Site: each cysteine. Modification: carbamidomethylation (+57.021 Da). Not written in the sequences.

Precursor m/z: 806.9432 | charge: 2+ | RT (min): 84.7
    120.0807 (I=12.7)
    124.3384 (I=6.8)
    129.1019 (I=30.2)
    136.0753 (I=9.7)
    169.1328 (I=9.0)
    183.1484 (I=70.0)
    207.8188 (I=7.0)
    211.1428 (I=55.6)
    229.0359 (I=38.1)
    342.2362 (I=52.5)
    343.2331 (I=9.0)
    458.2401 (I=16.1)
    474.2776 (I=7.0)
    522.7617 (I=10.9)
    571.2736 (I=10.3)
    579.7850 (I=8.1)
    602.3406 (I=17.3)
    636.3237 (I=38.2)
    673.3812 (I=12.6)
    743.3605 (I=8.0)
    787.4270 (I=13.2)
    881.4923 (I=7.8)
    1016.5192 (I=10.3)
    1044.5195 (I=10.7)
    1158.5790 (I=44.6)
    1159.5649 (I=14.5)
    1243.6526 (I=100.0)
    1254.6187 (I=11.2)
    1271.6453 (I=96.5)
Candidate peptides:
* RAVFQANQENLPIL [secure, 99%]
Mods: none; Mass error: -0.9 ppm; Bond coverage: 8 of 13; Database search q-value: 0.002; Source protein: Sodium/potassium-transporting ATPase subunit alpha-1 (ATP1A1, P05023); Organism: Homo sapiens; Observed mass: 1611.872 Da; Order taken from the database: R1-F4, P12-L14
Fragment assignments:
mz,ion
120.0807,immonium F
183.1484,int LP-CO
211.1428,int LP
342.2362,y3
458.2401,b8²⁺
474.2776,b4
522.7617,b9²⁺
571.2736,b10-NH3²⁺
579.7850,b10²⁺
602.3406,b5
636.3237,b11²⁺
673.3812,b6
787.4270,b7
1016.5192,a9
1044.5195,b9
1158.5790,b10
1243.6526,a11
1254.6187,b11-NH3
1271.6453,b11

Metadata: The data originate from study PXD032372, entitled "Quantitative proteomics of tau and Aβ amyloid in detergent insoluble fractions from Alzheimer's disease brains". The sample material stems from Homo sapiens. Sample details: material: frontal cortex; clinical group: Alzheimer's disease. Cleavage enzyme: Lys-N. Data were collected with HCD fragmentation on Orbitrap Eclipse.